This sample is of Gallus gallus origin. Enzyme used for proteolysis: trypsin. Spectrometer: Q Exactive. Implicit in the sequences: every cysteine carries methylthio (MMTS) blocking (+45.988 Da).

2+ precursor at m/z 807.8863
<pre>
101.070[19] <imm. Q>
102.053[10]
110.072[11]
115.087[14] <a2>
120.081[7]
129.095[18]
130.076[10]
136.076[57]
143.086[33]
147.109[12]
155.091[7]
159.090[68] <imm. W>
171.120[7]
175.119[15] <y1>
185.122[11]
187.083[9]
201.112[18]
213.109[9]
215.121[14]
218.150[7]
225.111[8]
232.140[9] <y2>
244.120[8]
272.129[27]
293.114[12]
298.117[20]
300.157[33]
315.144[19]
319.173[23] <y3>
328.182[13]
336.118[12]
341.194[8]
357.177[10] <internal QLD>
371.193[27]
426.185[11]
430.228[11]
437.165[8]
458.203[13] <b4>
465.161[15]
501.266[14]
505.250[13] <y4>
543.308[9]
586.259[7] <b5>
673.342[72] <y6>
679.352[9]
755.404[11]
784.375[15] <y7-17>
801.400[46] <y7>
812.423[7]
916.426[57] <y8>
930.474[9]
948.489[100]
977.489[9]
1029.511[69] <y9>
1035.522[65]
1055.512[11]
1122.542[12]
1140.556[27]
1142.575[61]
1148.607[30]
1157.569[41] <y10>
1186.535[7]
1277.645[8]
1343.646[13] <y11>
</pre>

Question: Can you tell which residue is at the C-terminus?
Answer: R, arginine.

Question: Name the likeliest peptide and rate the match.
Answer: AAEWQLDQPAWSGR (0.99)

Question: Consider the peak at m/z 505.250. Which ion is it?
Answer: The annotation at m/z 505.250 is y4, which stands for the last 4 residues (WSGR), charge 1+.

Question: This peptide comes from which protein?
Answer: NECAP endocytosis associated 2 (NECAP2, A0A8V0ZDW5), residues 31 to 44; it is shared, with other genes numbering 1.